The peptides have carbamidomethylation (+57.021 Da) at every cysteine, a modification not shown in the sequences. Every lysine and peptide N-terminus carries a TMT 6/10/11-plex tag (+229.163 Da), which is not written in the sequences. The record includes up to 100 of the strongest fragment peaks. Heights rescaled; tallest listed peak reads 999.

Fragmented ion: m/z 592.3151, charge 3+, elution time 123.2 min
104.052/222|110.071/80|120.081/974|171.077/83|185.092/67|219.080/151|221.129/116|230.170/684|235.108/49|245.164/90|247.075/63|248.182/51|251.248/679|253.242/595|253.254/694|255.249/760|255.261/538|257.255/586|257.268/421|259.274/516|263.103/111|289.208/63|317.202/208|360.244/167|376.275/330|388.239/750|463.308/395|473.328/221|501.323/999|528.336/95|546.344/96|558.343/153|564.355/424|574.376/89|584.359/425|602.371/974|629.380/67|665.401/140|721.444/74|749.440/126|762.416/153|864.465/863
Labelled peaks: 376.28 y1 +K; 463.31 y2 +S; 564.36 y3 +T; 665.40 y4 +T; 317.20 b1 +S; 388.24 b2 +A; 501.32 b3 +L; 602.37 b4 +T; 749.44 b5 +F; 864.47 b6 +D; 546.34 y3-H2O; 762.42 y5-H2O; 584.36 b4-H2O; 289.21 a1; 360.24 a2; 473.33 a3; 574.38 a4; 721.44 a5; 219.08 DM-CO internal; 235.11 FD-CO internal; 247.08 DM internal; 263.10 FD internal; 104.05 M immonium; 120.08 F immonium; 230.17 tag ion
Best candidate: SALTFDMDTTSK 0.99
PTMs: only the fixed ones; Molecular formula: C71[13C]8H129N15[15N]2O26S; Bond coverage: 10 of 11; Taxon: Mytilus galloprovincialis; Measured neutral mass: 1773.923 Da

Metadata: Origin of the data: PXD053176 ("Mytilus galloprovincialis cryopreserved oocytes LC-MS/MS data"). The sample under study is from Mytilus galloprovincialis. Recorded for this sample: material: oocytes; multiplexed conditions: seawater control, DMSO 1.5 M, ethylene glycol 1.5 M, each cryoprotectant with flash freezing or monitored slow freezing; fraction: 5. Proteolysis: trypsin. Tandem mass spectra were obtained on LTQ Orbitrap Elite.